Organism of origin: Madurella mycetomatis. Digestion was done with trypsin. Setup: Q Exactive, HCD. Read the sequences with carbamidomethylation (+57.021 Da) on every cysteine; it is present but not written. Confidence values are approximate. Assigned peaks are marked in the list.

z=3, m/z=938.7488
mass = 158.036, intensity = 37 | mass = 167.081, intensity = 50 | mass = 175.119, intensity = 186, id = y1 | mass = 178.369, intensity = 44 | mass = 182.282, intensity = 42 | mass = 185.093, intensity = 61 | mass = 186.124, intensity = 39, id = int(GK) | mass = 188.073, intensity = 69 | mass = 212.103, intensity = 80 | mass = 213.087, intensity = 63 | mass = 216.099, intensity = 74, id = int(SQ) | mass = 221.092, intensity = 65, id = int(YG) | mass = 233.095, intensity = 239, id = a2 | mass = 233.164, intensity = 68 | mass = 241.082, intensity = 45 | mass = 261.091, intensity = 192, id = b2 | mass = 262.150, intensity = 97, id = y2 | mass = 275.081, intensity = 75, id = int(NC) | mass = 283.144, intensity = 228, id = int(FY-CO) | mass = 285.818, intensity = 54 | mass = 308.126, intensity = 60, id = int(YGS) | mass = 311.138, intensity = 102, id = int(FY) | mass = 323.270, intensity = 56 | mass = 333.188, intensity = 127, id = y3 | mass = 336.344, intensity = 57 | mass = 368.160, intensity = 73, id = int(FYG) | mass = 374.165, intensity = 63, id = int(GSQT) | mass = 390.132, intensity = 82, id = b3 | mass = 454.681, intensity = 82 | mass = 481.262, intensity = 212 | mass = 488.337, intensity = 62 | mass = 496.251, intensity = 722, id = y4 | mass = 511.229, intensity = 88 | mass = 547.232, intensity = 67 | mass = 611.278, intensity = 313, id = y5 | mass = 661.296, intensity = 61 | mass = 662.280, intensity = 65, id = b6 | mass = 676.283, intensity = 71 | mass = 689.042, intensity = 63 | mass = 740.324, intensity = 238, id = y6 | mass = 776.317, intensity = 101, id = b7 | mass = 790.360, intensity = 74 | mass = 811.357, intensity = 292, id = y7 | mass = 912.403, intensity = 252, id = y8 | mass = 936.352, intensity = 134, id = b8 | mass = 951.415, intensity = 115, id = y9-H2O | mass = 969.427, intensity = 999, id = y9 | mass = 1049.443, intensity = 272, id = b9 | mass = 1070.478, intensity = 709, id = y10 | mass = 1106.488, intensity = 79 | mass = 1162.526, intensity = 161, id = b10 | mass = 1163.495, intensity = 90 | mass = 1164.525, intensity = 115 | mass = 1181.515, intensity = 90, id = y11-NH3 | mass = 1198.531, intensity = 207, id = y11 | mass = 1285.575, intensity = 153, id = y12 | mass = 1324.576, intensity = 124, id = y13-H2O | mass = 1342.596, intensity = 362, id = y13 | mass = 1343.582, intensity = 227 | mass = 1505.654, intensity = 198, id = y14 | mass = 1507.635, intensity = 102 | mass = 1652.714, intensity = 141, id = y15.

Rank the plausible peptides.
1. MEESGKNCIIFYGSQTGTAEDYASR (almost certain, 99%)

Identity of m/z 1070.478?
The m/z 1070.478 peak is y10, meaning the last 10 residues (TGTAEDYASR), charge 1+.

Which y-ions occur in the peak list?
y1, y2, y3, y4, y5, y6, y7, y8, y9, y10, y11, y12, y13, y14 and y15.

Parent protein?
NADPH--cytochrome P450 reductase (cprA, A0A175W4I6), residues 58 to 82.

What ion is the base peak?
The signal at m/z 969.427 is annotated y9: the last 9 residues (GTAEDYASR), charge 1+.